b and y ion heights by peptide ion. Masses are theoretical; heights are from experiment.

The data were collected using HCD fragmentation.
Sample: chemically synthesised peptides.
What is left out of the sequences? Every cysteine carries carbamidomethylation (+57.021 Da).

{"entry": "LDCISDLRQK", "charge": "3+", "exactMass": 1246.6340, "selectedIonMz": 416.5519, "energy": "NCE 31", "peaks": [[147.113, 33, "y1"], [229.118, 20, "b2"], [272.682, 29, "y4²⁺"], [373.711, 15, "y6²⁺"], [389.149, 13, "b3"], [430.253, 20, "y7²⁺"], [431.272, 8, "y3"], [510.269, 51, "y8²⁺"], [544.357, 55, "y4"], [567.782, 79, "y9²⁺"], [659.383, 17, "y5"], [746.416, 100, "y6"], [859.500, 28, "y7"]]}

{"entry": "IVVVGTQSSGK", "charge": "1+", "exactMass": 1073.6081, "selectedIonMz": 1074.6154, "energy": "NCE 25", "peaks": [[312.228, 31, "b3"], [378.198, 19, "y4"], [506.257, 31, "y5"], [607.305, 17, "y6"], [664.326, 100, "y7"], [697.424, 16, "b7"], [763.394, 79, "y8"], [784.456, 21, "b8"], [862.463, 51, "y9"]]}

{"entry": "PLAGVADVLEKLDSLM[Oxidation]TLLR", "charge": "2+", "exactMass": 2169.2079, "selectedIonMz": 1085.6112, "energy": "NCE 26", "peaks": [[175.119, 31, "y1"], [211.144, 14, "b2"], [282.181, 20, "b3"], [288.203, 14, "y2"], [339.203, 29, "b4"], [401.287, 4, "y3"], [438.271, 61, "b5"], [502.335, 18, "y4"], [509.308, 34, "b6"], [624.335, 88, "b7"], [649.370, 16, "y5"], [723.404, 62, "b8"], [724.413, 12, "y12²⁺"], [762.454, 6, "y6"], [773.947, 6, "y13²⁺"], [831.461, 5, "y14²⁺"], [836.488, 44, "b9"], [849.486, 83, "y7"], [866.979, 25, "y15²⁺"], [916.514, 11, "y16²⁺"], [945.024, 42, "y17²⁺"], [964.513, 65, "y8"], [965.530, 66, "b10"], [980.543, 69, "y18²⁺"], [1037.085, 18, "y19²⁺"], [1077.597, 100, "y9"], [1093.625, 44, "b11"], [1205.692, 60, "y10"], [1206.709, 55, "b12"], [1321.736, 55, "b13"], [1334.735, 50, "y11"], [1447.819, 50, "y12"], [1521.852, 4, "b15"], [1546.887, 26, "y13"], [1661.914, 10, "y14"], [1732.951, 18, "y15"]]}

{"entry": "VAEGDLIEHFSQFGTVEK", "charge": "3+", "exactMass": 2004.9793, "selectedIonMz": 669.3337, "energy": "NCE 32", "peaks": [[147.113, 50, "y1"], [171.113, 100, "b2"], [276.155, 20, "y2"], [300.155, 11, "b3"], [375.224, 12, "y3"], [476.271, 8, "y4"], [533.293, 22, "y5"], [590.293, 28, "y10²⁺"], [654.815, 11, "y11²⁺"], [680.361, 32, "y6"], [711.357, 21, "y12²⁺"], [767.899, 23, "y13²⁺"], [808.420, 13, "y7"], [825.412, 12, "y14²⁺"], [853.923, 53, "y15²⁺"], [895.452, 40, "y8"], [918.444, 79, "y16²⁺"], [953.963, 71, "y17²⁺"], [1042.520, 33, "y9"], [1179.579, 29, "y10"], [1308.622, 36, "y11"], [1421.706, 8, "y12"]]}